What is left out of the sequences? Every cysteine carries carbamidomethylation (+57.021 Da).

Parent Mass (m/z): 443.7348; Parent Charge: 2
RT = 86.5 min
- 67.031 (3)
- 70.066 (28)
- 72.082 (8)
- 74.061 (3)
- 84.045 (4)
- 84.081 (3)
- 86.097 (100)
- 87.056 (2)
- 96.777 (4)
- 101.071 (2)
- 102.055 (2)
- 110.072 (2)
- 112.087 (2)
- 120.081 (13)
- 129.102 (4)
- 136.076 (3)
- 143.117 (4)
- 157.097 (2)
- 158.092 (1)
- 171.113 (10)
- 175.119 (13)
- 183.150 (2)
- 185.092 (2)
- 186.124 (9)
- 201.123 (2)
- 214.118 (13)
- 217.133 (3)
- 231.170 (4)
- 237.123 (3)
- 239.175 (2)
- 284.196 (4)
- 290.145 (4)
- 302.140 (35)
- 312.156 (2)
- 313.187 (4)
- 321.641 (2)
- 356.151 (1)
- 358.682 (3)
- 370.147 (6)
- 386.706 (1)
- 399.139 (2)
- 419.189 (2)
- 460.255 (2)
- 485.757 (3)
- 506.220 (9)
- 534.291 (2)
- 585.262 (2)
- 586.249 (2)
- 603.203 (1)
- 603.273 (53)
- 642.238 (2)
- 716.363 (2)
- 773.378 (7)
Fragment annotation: 70.066: imm(P), 84.045: imm(E-H2O), 86.097: imm(L/I), 102.055: imm(E), 112.087: imm(R-NH3), 143.117: a_2, 157.097: int(PS-CO), 158.092: y_1-NH3, 171.113: b_2, 175.119: y_1, 185.092: int(PS), 284.196: b_3, 290.145: y_2, 302.140: y_5^2+, 358.682: y_6^2+, 419.189: y_3, 506.220: y_4, 585.262: y_5-H2O, 586.249: y_5-NH3, 603.273: y_5, 716.363: y_6, 773.378: y_7
Best match: LGLPSEDR
Estimated probability: 99%
Mods: none
Calculated monoisotopic mass: 885.4556 Da
Share of listed intensity explained: 72%
Bonds covered: 7 of 7

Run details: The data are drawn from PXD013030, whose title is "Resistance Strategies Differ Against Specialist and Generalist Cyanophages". Experimental condition: organism: Synechococcus; treatment: cyanophage infection. The peptides result from digestion with trypsin. The spectra come from Q Exactive, and fragmentation was by HCD.